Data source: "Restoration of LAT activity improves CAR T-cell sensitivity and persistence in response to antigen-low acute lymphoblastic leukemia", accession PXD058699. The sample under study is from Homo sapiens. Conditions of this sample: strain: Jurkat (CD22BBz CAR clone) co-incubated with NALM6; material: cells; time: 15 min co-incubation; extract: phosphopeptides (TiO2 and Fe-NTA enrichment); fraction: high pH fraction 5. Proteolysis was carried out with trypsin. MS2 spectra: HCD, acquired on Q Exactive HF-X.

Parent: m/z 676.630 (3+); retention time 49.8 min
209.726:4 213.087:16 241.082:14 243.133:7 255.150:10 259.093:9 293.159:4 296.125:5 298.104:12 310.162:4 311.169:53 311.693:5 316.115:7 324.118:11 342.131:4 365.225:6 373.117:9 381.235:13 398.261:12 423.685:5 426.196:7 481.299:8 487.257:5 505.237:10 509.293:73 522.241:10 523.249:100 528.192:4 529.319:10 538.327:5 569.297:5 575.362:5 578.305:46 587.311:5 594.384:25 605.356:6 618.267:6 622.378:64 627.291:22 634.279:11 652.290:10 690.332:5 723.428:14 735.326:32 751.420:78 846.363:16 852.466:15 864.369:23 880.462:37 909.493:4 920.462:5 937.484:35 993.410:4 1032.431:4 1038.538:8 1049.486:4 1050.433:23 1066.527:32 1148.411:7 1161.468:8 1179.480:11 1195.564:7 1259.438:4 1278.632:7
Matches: {"R[+6.0201]AFQLEEGEET[+79.9663]EPDC[+57.0215]K[+4.0251]": "high, 99%"}
Chemical formula: C74[13C]6H121[2H]4N22O35PS | Theoretical neutral mass: 2026.8588 Da | Share of listed intensity explained: 80% | Bond coverage: 12 of 15 | Species: Homo sapiens
Fragment annotation:
mz,ion
213.087,int. PD
241.082,int. EE-H2O
243.133,int. LE
255.150,b4^2+
259.093,int. EE
293.159,y2-H2O
298.104,int. EEG-H2O
311.169,y2
311.693,b5^2+
316.115,int. EEG
324.118,int. EPD-H2O
342.131,int. EPD
373.117,int. PDC[+57.0215]
381.235,b3
426.196,y3
481.299,a4
505.237,y4-H2O
509.293,b4
523.249,y4
594.384,a5
605.356,b5-NH3
622.378,b5
634.279,y5-H2O
652.290,y5
723.428,a6
735.326,y6-H3PO4
751.420,b6
852.466,a7
864.369,y7-H3PO4
880.462,b7
909.493,a8
920.462,b8-NH3
937.484,b8
993.410,y8-H3PO4
1038.538,a9
1050.433,y9-H3PO4
1066.527,b9
1148.411,y9
1179.480,y10-H3PO4
1195.564,b10
1259.438,y10-H2O